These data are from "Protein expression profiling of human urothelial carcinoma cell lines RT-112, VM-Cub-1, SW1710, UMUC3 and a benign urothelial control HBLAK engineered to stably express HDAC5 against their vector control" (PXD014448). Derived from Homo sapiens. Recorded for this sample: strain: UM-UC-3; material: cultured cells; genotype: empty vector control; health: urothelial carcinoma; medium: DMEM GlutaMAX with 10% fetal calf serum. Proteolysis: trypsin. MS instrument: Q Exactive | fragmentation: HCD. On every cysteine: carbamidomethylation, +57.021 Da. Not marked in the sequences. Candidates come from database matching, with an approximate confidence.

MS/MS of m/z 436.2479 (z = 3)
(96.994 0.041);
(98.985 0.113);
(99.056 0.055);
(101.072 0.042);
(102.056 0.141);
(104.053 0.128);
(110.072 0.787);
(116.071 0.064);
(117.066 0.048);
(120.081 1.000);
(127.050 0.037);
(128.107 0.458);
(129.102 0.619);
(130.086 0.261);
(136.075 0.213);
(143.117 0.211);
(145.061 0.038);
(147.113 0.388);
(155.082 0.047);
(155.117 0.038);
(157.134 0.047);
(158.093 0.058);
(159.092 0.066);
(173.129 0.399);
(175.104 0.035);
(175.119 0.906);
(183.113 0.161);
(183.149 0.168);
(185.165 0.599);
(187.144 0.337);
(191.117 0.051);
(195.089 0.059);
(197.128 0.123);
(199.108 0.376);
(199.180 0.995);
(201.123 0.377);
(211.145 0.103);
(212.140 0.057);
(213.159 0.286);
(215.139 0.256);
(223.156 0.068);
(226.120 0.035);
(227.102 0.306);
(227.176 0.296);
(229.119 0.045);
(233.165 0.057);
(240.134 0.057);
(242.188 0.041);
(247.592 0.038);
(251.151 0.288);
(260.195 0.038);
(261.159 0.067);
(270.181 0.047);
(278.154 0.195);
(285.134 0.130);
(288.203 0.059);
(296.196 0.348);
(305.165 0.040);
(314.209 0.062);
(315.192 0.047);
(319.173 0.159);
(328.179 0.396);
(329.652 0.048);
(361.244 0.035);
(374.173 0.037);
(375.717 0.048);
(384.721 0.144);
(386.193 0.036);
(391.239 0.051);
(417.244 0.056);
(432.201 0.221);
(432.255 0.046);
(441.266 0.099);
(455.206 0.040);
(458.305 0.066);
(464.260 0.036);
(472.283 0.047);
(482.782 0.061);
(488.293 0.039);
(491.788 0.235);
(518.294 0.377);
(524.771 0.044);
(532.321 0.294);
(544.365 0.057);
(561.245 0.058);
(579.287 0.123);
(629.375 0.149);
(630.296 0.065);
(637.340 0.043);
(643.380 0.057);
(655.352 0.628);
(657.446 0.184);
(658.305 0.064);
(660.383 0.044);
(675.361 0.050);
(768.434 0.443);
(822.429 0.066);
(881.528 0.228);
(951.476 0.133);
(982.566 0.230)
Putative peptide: HGVGLDVPPIFR [99%]
Elemental formula: C61H95N17O15
Intensity explained: 20%
From protein: Schlafen family member 5 (SLFN5, Q08AF3)
Location: 72-83
Protein's organism: Homo sapiens
Residues whose order the peaks leave open: H1-G2, V3-L5, P9-F11
Assigned peaks:
y1 175.12
y4 532.32
y5 629.38
y5^2 315.19
b2 195.09
b5 464.26
b6 579.29
y1-17 158.09
immonium H 110.07
immonium F 120.08
Probable second peptide in the scan: GSIPEFFHIMK, charge 3, m/z 435.89; its peaks: b2 145.06, y1 147.11, y2 278.15, y3 391.24, y5 675.36, y6 822.43, y7 951.48